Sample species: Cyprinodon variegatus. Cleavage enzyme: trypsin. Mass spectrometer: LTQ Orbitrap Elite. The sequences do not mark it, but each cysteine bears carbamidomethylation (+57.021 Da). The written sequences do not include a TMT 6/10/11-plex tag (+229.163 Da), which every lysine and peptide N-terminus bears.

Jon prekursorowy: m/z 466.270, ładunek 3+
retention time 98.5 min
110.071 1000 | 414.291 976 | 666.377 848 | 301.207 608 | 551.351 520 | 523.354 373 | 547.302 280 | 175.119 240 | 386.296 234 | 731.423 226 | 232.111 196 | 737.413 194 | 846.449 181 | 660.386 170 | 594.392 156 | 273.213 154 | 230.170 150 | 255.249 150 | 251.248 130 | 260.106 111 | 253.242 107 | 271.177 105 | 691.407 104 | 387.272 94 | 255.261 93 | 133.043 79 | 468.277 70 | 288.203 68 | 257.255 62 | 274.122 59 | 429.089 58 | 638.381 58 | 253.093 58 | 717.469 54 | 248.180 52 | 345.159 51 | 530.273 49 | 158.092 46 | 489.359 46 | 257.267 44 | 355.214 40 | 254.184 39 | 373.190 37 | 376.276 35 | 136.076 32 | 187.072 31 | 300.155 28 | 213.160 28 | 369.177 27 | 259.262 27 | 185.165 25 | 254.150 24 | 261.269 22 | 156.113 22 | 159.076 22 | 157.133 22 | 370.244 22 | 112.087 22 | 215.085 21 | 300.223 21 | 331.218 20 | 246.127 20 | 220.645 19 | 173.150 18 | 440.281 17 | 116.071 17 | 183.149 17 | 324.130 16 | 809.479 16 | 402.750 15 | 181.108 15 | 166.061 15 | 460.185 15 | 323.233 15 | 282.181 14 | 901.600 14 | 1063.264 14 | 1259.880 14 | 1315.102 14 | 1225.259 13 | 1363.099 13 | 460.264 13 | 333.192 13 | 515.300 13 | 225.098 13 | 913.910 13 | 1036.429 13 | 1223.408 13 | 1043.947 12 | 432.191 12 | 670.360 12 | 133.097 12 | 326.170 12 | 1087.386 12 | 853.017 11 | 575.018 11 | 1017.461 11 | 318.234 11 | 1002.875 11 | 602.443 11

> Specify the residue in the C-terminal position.
Arginine (R)

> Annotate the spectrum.
110.071: imm(H), 112.087: imm(R-17), 133.043: imm(C(cam)), 158.092: y1-17, 159.076: DA-28 internal, 175.119: y1, 185.165: VI-28 internal, 187.072: DA internal, 213.160: VI internal, 225.098: HD-28 internal, 230.170: cleaved tag, 232.111: CV-28 internal, 246.127: LC-28 internal, 253.093: HD internal, 260.106: CV internal, 271.177: y2-17, 273.213: a1, 274.122: LC internal, 288.203: y2, 300.155: DAL internal, 301.207: b1, 324.130: HDA internal, 345.159: ALC internal, 370.244: y3-17, 373.190: LCV internal, 386.296: a2, 387.272: y3, 414.291: b2, 460.185: DALC internal, 460.264: precursor-18^3+, 523.354: a3, 530.273: y4-17, 547.302: y4, 551.351: b3, 638.381: a4, 660.386: y5, 666.377: b4, 731.423: y6, 737.413: b5, 846.449: y7

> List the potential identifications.
ALHDALCVIR
How sure: 0.99
Alternatives: none found

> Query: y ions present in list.
y1, y2, y3, y4, y5, y6 and y7.

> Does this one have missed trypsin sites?
None present.

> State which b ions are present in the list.
b1, b2, b3, b4 and b5.

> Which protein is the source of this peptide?
T-complex protein 1 subunit epsilon (A0A3Q2CIH6), residues 401 to 410.